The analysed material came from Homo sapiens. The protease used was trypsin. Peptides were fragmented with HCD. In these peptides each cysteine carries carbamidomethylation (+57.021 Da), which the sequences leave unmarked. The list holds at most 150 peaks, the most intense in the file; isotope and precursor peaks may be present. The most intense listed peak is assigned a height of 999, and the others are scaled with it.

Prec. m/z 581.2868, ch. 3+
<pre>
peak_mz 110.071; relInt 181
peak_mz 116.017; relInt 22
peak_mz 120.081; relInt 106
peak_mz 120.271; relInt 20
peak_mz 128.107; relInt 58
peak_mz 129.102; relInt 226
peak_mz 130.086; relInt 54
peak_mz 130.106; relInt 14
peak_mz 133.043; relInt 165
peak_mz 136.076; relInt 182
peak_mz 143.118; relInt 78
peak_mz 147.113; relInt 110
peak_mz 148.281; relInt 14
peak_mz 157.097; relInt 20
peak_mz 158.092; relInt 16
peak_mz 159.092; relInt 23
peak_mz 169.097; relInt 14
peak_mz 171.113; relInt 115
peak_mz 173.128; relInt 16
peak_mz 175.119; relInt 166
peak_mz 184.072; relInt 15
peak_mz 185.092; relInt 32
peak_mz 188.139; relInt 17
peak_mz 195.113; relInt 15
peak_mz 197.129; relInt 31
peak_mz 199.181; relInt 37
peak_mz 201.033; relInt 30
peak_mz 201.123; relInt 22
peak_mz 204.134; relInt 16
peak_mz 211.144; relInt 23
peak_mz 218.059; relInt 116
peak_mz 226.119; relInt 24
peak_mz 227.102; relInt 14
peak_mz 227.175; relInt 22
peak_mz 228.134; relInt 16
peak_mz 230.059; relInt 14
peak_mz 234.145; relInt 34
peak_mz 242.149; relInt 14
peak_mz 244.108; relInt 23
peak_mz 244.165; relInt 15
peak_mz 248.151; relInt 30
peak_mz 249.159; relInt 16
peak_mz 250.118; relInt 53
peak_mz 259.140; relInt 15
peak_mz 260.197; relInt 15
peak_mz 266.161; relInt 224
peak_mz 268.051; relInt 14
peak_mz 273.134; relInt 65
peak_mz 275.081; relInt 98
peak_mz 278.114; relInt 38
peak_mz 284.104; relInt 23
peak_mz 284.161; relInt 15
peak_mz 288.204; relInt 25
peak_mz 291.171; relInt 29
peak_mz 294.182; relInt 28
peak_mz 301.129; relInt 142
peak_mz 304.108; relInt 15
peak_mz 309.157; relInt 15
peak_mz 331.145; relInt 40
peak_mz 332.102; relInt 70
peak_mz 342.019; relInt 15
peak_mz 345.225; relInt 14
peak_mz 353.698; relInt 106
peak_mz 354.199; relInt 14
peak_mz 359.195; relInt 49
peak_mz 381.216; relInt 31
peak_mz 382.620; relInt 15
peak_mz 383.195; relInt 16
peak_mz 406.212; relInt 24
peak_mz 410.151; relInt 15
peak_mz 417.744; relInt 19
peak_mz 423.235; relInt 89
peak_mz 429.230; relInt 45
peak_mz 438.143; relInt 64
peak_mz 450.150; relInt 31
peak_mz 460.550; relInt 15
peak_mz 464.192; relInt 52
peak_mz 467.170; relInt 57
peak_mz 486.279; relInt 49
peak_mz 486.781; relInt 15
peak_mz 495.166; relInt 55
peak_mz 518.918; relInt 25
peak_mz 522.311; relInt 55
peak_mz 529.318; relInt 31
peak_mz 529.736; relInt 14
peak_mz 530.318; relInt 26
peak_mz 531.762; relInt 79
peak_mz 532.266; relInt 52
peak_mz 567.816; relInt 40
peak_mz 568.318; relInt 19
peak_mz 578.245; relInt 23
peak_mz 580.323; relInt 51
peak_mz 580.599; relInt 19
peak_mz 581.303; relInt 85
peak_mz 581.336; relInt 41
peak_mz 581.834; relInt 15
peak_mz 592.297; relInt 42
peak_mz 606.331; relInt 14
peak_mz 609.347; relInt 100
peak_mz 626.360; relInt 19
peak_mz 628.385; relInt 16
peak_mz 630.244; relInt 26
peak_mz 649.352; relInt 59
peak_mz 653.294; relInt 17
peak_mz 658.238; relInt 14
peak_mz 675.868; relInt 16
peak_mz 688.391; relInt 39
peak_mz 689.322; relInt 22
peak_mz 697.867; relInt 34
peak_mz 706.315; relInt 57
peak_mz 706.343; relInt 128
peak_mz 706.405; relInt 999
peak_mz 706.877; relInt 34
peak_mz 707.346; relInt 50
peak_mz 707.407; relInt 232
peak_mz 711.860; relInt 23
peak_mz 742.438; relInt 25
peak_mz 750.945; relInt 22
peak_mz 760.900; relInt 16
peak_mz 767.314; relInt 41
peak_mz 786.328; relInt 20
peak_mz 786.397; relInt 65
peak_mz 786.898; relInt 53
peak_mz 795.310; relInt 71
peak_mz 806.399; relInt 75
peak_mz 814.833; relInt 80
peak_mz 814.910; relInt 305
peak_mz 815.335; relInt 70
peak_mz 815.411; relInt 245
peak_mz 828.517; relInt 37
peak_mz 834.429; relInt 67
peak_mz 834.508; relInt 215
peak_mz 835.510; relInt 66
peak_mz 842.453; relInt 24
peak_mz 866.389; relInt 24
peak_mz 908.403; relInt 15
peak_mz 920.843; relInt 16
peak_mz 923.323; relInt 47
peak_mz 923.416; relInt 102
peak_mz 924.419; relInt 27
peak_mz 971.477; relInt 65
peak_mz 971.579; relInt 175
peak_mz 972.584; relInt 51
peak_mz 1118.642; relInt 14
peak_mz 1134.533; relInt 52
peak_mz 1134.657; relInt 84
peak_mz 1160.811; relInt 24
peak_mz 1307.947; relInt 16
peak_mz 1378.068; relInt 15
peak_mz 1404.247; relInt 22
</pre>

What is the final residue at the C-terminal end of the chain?
R = arginine.

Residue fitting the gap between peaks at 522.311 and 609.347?
gap=87.036; residue=serine (S); residue mass=87.032

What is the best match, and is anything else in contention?
LGCNYYHKPSVFTR
Match confidence: 0.99

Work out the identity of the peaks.
imm H at 110.071; imm F at 120.081; imm C(cam) at 133.043; imm Y at 136.076; a2 at 143.118; y1-NH3 at 158.092; b2 at 171.113; y1 at 175.119; y2-NH3 at 259.140; PSV internal at 284.161; b3 at 331.145; GCN internal at 332.102; y6²⁺ at 353.698; y6²⁺+i at 354.199; y3-NH3 at 406.212; y7²⁺ at 417.744; y3 at 423.235; CNY internal at 438.143; YYH internal at 464.192; y8²⁺ at 486.279; y8²⁺+i at 486.781; GCNY internal at 495.166; y4 at 522.311; y9²⁺ at 567.816; y9²⁺+i at 568.318; y5-NH3 at 592.297; y5 at 609.347; y10²⁺ at 649.352; y6-H2O at 688.391